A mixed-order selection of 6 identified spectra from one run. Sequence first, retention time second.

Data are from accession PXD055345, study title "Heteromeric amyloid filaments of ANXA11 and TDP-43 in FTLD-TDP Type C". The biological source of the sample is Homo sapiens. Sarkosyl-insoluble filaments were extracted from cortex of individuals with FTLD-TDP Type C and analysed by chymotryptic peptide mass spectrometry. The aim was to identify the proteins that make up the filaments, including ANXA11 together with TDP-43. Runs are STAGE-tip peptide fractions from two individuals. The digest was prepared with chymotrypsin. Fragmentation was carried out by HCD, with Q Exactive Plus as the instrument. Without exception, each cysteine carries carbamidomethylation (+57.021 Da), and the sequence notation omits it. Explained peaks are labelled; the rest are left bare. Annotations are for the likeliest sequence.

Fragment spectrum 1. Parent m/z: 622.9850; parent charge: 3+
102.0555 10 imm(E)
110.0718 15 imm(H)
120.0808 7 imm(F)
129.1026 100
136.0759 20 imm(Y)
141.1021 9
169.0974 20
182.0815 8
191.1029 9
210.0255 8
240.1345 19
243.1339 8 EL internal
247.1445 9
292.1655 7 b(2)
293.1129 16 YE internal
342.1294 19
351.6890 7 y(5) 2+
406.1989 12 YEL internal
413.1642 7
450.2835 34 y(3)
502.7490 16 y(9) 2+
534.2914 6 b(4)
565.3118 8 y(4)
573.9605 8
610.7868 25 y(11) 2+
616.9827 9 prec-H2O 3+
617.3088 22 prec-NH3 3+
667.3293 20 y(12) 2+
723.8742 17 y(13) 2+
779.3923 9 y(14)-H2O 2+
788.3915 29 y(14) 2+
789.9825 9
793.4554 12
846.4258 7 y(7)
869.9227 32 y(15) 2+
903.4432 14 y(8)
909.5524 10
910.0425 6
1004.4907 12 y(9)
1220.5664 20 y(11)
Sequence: KYELISETGGSHDKRF - almost certain, 99%
RT (min): 40.3

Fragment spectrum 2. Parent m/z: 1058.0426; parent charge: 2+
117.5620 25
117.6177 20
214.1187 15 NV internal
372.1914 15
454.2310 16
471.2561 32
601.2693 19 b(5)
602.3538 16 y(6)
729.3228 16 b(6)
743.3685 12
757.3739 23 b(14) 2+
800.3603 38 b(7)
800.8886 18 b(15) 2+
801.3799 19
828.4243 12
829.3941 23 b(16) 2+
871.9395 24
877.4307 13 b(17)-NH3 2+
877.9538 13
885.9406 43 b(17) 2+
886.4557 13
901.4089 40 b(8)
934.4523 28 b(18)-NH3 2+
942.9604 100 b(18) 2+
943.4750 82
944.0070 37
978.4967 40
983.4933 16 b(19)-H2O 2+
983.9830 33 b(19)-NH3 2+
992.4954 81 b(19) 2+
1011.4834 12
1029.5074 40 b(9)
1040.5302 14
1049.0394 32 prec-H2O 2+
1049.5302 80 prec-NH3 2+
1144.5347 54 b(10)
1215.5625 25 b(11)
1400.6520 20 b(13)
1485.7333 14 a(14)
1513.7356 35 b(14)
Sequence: NDSQRQATKDAGQISGLNVL - almost certain, 99%
RT (min): 71.1

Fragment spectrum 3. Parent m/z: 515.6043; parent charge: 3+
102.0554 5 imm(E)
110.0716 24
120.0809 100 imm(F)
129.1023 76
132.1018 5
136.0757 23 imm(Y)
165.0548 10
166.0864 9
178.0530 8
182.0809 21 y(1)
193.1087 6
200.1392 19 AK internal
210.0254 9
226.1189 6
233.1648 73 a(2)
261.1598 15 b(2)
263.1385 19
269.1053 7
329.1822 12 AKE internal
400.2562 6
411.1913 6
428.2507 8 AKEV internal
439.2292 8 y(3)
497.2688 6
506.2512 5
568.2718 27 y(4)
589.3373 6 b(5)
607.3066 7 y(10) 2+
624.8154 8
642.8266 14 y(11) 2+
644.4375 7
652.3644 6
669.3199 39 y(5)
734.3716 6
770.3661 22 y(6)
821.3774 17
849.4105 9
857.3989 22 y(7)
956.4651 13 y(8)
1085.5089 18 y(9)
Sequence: FIAKEVSTTERTY - almost certain, 99%
RT (min): 41.8

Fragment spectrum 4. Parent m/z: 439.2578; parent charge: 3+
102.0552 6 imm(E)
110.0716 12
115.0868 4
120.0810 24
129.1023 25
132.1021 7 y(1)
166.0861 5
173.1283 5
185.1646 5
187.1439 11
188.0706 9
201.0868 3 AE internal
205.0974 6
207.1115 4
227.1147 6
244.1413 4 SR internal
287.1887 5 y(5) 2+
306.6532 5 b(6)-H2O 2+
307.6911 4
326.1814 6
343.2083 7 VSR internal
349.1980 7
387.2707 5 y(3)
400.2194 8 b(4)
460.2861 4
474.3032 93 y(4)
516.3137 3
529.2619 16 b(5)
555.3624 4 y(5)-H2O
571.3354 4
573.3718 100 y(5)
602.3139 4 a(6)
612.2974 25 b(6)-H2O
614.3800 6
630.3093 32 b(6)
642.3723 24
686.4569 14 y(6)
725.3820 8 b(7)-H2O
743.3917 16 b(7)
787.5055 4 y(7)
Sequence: KAEAETLVSRVL - almost certain, 99%
RT (min): 75.1

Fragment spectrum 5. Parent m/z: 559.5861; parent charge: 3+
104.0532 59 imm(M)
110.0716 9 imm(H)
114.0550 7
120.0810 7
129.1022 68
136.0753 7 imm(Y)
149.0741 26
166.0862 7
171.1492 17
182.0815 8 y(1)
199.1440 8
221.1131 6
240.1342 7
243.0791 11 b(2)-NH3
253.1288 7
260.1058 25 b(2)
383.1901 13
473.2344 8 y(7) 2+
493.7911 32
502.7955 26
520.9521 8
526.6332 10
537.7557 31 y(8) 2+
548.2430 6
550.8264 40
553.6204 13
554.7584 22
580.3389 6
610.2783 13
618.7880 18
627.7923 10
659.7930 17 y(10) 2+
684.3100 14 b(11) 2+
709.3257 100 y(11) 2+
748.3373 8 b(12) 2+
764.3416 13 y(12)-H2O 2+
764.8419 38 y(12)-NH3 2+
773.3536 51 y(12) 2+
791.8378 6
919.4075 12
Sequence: MQVEDERRHADQY - almost certain, 99%
RT (min): 22.0

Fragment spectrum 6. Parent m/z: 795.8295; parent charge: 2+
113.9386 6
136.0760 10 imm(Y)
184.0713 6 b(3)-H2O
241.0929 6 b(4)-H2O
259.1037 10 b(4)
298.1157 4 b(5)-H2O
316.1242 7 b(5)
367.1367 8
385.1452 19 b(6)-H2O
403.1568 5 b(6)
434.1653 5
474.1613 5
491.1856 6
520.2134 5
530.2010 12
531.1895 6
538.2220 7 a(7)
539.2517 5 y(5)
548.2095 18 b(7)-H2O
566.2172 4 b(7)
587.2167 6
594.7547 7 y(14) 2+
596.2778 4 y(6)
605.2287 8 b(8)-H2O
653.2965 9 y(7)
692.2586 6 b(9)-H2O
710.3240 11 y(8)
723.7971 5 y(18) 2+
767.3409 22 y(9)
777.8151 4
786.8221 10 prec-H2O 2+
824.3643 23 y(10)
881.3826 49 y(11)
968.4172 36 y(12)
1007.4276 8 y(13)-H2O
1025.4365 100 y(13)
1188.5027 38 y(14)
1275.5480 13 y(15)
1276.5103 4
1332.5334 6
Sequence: GSGGGSYGSGGGGGGGRGSY - almost certain, 99%
RT (min): 16.5